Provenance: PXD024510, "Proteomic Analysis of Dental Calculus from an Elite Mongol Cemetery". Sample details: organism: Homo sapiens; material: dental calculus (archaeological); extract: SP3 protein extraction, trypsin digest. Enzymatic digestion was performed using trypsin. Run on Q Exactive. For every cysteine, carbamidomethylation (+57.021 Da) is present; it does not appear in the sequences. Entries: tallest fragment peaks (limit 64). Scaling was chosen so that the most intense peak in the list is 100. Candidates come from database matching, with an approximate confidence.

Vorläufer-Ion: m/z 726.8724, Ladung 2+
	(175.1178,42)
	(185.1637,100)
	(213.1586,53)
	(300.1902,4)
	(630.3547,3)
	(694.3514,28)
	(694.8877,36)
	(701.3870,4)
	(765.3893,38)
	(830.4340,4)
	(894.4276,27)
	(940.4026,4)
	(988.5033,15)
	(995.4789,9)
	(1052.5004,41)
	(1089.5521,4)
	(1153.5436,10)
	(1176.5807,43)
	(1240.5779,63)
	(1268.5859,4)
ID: LVSTGTEATM[+15.9949]TAVR, 99%
Modified residues: oxidation on M10; Calculated monoisotopic mass: 1451.7290 Da; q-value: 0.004
Fragment assignments:
175.1178 → y1
694.3514 → y6
765.3893 → y7
894.4276 → y8
995.4789 → y9
1052.5004 → y10
1153.5436 → y11
1240.5779 → y12
213.1586 → b2
300.1902 → b3
630.3547 → y6-CH4SO
701.3870 → y7-CH4SO
830.4340 → y8-CH4SO
988.5033 → y10-CH4SO
1089.5521 → y11-CH4SO
1176.5807 → y12-CH4SO
185.1637 → a2